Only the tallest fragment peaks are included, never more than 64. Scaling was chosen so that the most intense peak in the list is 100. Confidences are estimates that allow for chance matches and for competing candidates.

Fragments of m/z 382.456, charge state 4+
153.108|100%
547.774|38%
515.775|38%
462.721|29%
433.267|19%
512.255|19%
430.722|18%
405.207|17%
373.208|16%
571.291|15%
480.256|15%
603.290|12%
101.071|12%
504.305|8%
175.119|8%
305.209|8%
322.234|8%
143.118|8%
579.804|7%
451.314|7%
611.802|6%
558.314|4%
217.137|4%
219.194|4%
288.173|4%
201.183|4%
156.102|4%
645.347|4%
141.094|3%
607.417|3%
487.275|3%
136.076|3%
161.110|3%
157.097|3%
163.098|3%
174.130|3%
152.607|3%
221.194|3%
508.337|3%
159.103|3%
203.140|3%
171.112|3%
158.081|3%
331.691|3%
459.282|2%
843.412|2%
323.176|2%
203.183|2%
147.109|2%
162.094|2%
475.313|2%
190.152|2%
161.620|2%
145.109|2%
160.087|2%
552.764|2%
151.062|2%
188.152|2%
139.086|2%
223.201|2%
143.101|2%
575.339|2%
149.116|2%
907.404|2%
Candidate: (itraq8)-QAVDM(ox)SPFRR (0.99)
Mods: an iTRAQ 8-plex tag on the N-terminus and oxidation on M5; Intensity explained: 50%; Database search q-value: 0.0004; Protein match: Small ribosomal subunit protein uS7 domain-containing protein (PHATRDRAFT_29097, B7G544); Residues: 158-167; Protein's organism: Phaeodactylum tricornutum; Observed mass: 1525.795 Da; Order taken from the database: P7-R9
Ions assigned:
175.119: y1
575.339: y4
288.173: y4++
331.691: y5++
405.207: y6++
462.721: y7++
512.255: y8++
547.774: y9++
433.267: b1
504.305: b2
558.314: y4-NH3
645.347: y5-NH3
323.176: y5-NH3++
373.208: y6-CH4SO++
907.404: y7-NH3
430.722: y7-CH4SO++
480.256: y8-CH4SO++
515.775: y9-CH4SO++
487.275: b2-NH3
101.071: immonium Q

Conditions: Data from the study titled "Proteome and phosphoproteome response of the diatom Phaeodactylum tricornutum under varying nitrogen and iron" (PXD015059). The material is from Phaeodactylum tricornutum. Sample conditions: material: cells. Proteins were digested with trypsin. MS/MS acquired on LTQ Orbitrap Velos.